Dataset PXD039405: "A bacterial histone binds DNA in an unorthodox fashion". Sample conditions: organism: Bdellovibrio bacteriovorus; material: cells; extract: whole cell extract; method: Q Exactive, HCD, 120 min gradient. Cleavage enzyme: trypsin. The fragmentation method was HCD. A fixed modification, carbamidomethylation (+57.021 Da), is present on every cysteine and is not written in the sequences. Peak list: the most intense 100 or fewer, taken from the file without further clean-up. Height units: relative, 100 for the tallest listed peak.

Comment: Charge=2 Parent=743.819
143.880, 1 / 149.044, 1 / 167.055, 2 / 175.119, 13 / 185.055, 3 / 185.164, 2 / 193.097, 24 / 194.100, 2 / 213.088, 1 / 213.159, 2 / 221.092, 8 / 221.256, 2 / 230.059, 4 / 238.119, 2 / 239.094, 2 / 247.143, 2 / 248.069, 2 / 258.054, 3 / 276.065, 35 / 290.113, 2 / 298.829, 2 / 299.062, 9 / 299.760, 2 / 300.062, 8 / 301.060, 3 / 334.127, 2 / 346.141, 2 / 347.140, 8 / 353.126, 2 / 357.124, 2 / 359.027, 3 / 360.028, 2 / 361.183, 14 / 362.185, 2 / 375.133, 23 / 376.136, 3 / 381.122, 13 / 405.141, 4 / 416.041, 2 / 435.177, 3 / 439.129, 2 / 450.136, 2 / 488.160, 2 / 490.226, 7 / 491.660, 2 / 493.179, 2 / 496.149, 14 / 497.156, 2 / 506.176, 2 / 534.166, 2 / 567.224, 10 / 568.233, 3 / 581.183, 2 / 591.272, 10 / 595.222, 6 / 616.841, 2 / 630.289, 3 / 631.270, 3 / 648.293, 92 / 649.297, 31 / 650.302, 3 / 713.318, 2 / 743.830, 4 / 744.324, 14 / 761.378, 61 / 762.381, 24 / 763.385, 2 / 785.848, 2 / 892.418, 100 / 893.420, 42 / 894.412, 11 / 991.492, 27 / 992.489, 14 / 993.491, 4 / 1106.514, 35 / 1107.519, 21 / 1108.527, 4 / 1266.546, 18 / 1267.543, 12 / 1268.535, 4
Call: GYCDVMIGTEGER, 0.99
Mods: only the fixed ones | Monoisotopic mass: 1485.6228 Da | Bonds covered: 10 of 12 | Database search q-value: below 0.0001 | Protein's organism: Bdellovibrio bacteriovorus | Precursor neutral mass: 1485.623 Da | Residues whose order the peaks leave open: G1-Y2, G11-E12
Peaks accounted for: 175.119 = y1; 361.183 = y3; 490.226 = y4; 591.272 = y5; 648.293 = y6; 761.378 = y7; 892.418 = y8; 991.492 = y9; 1106.514 = y10; 1266.546 = y11; 221.092 = b2; 381.122 = b3; 496.149 = b4; 595.222 = b5; 630.289 = y6-H2O; 631.270 = y6-NH3; 193.097 = a2; 353.126 = a3; 567.224 = a5; 248.069 = CD-CO internal; 276.065 = CD internal; 346.141 = DVM internal; 375.133 = CDV internal; 439.129 = YCD internal; 506.176 = CDVM internal; 194.100 = a2+i; 362.185 = y3+i; 376.136 = CDV internal+i; 497.156 = b4+i; 649.297 = y6+i; 650.302 = y6+2i; 762.381 = y7+i; 763.385 = y7+2i; 893.420 = y8+i; 992.489 = y9+i; 993.491 = y9+2i; 1107.519 = y10+i; 1108.527 = y10+2i; 1267.543 = y11+i